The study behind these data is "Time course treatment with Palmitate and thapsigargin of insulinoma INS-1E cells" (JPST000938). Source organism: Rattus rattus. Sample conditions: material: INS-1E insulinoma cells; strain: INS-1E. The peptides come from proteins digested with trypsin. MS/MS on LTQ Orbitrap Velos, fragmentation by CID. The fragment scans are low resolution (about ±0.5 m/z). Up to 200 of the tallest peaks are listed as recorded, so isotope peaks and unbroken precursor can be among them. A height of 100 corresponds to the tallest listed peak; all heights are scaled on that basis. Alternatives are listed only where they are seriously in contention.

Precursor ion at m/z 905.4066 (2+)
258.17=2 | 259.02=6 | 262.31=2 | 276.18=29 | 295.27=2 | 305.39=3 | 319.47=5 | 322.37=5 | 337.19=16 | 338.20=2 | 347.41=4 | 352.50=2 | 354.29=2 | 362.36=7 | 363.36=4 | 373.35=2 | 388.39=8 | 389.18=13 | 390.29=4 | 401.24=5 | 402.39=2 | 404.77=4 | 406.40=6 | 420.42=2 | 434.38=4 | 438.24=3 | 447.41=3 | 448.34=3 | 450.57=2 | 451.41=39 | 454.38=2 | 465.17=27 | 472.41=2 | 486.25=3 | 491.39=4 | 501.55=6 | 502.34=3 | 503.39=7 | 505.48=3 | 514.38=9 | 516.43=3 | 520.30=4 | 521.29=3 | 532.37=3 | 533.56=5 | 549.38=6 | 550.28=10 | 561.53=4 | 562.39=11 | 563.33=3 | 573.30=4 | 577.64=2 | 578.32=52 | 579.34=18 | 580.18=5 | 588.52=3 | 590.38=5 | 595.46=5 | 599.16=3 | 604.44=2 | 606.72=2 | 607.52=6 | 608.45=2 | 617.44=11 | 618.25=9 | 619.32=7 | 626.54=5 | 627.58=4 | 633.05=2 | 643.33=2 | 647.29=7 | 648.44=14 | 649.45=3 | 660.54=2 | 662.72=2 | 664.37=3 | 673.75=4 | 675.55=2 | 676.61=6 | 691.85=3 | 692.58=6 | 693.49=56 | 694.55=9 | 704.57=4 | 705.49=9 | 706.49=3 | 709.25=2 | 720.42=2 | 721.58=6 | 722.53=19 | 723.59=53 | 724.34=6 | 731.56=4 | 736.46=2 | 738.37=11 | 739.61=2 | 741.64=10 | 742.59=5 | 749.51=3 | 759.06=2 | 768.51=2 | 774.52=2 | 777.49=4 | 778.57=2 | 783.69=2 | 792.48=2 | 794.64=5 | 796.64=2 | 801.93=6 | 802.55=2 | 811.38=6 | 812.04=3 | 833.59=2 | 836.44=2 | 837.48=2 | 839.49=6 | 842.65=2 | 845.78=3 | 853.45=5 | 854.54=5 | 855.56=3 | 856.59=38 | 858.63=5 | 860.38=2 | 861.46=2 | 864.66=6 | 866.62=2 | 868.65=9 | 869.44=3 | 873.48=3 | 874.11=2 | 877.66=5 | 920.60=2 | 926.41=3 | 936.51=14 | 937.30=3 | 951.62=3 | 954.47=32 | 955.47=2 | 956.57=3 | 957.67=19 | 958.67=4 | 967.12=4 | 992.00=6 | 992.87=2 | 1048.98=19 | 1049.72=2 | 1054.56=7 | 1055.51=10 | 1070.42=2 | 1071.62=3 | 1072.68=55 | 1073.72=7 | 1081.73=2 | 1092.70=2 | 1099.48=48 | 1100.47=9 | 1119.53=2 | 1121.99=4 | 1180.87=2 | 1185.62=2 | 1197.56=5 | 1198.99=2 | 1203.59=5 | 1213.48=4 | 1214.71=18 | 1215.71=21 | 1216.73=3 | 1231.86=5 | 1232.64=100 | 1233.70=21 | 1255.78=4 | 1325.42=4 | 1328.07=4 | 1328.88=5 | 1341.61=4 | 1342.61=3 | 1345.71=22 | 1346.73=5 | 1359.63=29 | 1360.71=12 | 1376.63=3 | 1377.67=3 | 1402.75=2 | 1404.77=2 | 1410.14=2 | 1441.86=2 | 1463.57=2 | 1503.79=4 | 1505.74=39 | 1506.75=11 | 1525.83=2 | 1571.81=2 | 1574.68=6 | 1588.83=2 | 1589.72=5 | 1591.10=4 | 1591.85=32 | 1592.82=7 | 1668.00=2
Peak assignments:
ion	m/z
y1	451.41
y3	693.49
y4	856.59
y5	957.67
y6	1072.68
y7	1232.64
y8	1345.71
b2	337.19
b3	465.17
b4	578.32
b5	738.37
b6	853.45
b7	954.47
b10	1359.63
y1-17	434.38
y2-17	562.39
y4-17	839.49
y7-18	1214.71
y7-17	1215.71
b5-18	720.42
b6-17	836.44
b7-18	936.51
b8-18	1099.48
b9-18	1213.48
b10-18	1341.61
a4	550.28
y2-17 13C	563.33
y3 13C	694.55
b7 13C	955.47
y5 13C	958.67
y6 13C	1073.72
y7-17 13C	1216.73
y7 13C	1233.70
y8 13C	1346.73
b10 13C	1360.71
Ranking:
1) (ac)-M(ox)M(ox)QIC(cam)DTYNQK(itraq8) (very high)
Modified residues: acetylation on the N-terminus, oxidation on M1, oxidation on M2, carbamidomethylation on C5 and an iTRAQ 8-plex tag on K11 | Error: -3.5 ppm | Cleavages seen: 8 of 10 | Protein: Mid1-interacting protein 1 (Mid1ip1, Q6P7D5)